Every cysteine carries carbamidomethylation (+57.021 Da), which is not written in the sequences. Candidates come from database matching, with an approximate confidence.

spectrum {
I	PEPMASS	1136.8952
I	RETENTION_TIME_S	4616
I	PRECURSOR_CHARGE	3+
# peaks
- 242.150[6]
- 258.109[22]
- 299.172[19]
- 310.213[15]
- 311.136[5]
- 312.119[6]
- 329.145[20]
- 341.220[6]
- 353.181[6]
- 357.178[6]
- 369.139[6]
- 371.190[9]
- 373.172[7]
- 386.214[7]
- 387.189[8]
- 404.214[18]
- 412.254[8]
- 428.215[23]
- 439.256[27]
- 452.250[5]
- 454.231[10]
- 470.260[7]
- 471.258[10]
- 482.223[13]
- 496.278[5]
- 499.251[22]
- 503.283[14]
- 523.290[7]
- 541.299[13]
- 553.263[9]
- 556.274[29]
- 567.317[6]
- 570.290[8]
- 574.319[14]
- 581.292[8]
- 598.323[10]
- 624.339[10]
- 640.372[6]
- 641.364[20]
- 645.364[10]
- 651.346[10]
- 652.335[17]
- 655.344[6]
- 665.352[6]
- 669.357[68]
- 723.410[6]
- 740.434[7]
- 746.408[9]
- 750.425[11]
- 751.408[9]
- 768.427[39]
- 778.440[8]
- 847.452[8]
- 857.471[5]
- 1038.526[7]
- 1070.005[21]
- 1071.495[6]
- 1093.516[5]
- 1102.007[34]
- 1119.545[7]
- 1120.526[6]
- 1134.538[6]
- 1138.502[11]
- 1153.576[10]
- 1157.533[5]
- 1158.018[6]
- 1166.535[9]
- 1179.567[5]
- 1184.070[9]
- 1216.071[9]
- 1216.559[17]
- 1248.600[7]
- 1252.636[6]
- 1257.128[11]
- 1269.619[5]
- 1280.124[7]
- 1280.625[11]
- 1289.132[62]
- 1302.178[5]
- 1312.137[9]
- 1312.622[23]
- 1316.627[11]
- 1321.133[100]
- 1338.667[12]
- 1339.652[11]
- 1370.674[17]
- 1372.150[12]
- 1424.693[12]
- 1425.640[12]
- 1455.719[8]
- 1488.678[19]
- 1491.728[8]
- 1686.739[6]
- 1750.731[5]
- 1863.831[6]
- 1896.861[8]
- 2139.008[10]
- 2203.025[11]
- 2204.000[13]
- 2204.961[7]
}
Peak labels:
404.21,y3
503.28,y4
574.32,y5
645.36,y6
746.41,y7
847.45,y8
1179.57,y11
1316.63,y12
1488.68,y14
1750.73,y16
1863.83,y17
2203.03,y20
1102.01,y20 2+
1166.54,y21 2+
1216.07,y22 2+
1321.13,y24 2+
1370.67,y25 2+
1455.72,y27 2+
299.17,b3
428.22,b4
499.25,b5
556.27,b6
669.36,b7
768.43,b8
387.19,y3-NH3
1252.64,y12-CH4SO
1686.74,y16-CH4SO
2139.01,y20-CH4SO
1070.01,y20-CH4SO 2+
1157.53,y21-H2O 2+
1158.02,y21-NH3 2+
1184.07,y22-CH4SO 2+
1289.13,y24-CH4SO 2+
1312.14,y24-H2O 2+
1312.62,y24-NH3 2+
1338.67,y25-CH4SO 2+
482.22,b5-NH3
651.35,b7-H2O
652.34,b7-NH3
750.43,b8-H2O
751.41,b8-NH3
471.26,a5
641.36,a7
740.43,a8
242.15,internal AGL
258.11,internal QE
310.21,internal LVP
311.14,internal QEA-H2O
329.15,internal QEA
341.22,internal AGLV
357.18,internal VQE
371.19,internal EAGL
439.26,internal PIVE
665.35,internal PIVEPE
Candidate: AVQEAGLVPIVEPEILM[+15.9949]DGDHNM[+15.9949]ATTAAVQEK, secure, 99%
Mods: oxidation on M17 and oxidation on M23; Molecular formula: C145H238N38O52S2; Calculated monoisotopic mass: 3407.6589 Da; Matched intensity: 71%; Bonds covered: 20 of 31; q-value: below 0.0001; Organism: Ectocarpus siliculosus; Observed mass: 3407.664 Da; Residues the ladder does not order: A1-Q3, P9-I10, P13-I15, M17-D18, G19-D20, N22-A24, Q30-K32

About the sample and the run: Sample from Ectocarpus siliculosus. Experimental condition: strain: Ec32; material: histones from isolated nuclei; extract: acid-extracted histones, SDS-PAGE gel band, protease digest. Peptides were generated by digestion with trypsin. Mass spectrometer Q Exactive HF-X, fragmentation HCD.